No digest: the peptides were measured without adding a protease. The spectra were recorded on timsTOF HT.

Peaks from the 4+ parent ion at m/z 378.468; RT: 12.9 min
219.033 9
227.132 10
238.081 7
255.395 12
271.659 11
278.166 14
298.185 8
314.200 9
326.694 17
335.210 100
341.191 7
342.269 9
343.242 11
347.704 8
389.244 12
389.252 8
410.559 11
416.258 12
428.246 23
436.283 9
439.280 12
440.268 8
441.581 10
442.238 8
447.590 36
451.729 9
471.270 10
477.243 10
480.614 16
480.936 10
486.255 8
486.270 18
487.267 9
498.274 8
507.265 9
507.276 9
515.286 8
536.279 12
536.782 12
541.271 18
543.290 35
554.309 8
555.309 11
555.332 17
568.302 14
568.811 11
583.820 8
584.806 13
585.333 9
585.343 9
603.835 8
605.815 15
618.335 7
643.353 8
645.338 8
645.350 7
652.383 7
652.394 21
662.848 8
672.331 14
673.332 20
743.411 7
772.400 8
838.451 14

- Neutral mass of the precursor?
  By the relation M = (m/z − 1.00728) × 4, M is 1509.843 Da.

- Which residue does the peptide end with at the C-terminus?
  Glycine, G.

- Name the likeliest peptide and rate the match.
    AVLRTDGEPRARLG (prob. 99%)

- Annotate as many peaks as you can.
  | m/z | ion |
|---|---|
| 326.694 | y6-NH3²⁺ |
| 335.210 | y6²⁺ |
| 416.258 | y4 |
| 428.246 | y8²⁺ |
| 441.581 | b12³⁺ |
| 447.590 | y12³⁺ |
| 477.243 | y9-NH3²⁺ |
| 480.614 | y13³⁺ |
| 486.270 | internal LRTD |
| 536.279 | y10²⁺ |
| 536.782 | y10²⁺ isotope |
| 555.332 | y5-NH3 |
| 583.820 | b11²⁺ |
| 605.815 | y11-NH3²⁺ |
| 652.394 | y6-NH3 |
| 838.451 | y8-NH3 |